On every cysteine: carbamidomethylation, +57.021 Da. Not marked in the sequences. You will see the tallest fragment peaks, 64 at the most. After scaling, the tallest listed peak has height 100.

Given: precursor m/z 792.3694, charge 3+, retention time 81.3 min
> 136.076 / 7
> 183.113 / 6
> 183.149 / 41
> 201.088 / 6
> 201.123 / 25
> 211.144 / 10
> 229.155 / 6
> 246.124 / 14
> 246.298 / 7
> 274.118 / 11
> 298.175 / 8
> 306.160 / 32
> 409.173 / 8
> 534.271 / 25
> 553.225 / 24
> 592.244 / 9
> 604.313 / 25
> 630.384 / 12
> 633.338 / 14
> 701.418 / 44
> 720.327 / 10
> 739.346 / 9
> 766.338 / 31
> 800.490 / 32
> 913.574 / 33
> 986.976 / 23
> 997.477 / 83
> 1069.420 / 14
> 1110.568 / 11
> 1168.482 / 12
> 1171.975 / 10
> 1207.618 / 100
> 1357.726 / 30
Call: SWEPPENDGGVPISNYVVEMR
ID confidence: 0.90
Calculated mass: 2374.0900 Da | Explained intensity: 66% | Backbone bonds with an ion: 9 of 20 | Protein match: Titin (Ttn, A2ASS6) | Protein positions: 22968-22988 | Taxon: Mus musculus | Cleavage: one end was not made by the enzyme | Residues the ladder does not order: S1-W2, P4-G10, S14-Y16, V18-E19, M20-R21
Peak annotations: y2 at 306.160; y4 at 534.271; y5 at 633.338; y8 at 997.477; y9 at 1110.568; y10 at 1207.618; y10^2+ at 604.313; y18^2+ at 986.976; b2 at 274.118; b10 at 1069.420; b11 at 1168.482; a2 at 246.124; int IS-H2O at 183.113; int PI-CO at 183.149; int IS at 201.123; int PI at 211.144; int PIS at 298.175; int PPEND at 553.225; immonium Y at 136.076

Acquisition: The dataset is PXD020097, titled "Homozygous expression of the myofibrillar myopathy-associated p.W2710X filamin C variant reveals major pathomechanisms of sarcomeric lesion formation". Species of origin: Mus musculus. The sample: material: soleus muscle fiber sarcoplasm, laser-microdissected; extract: tryptic digest. Peptides were produced with trypsin as the protease. Mass spectrometer: Q Exactive.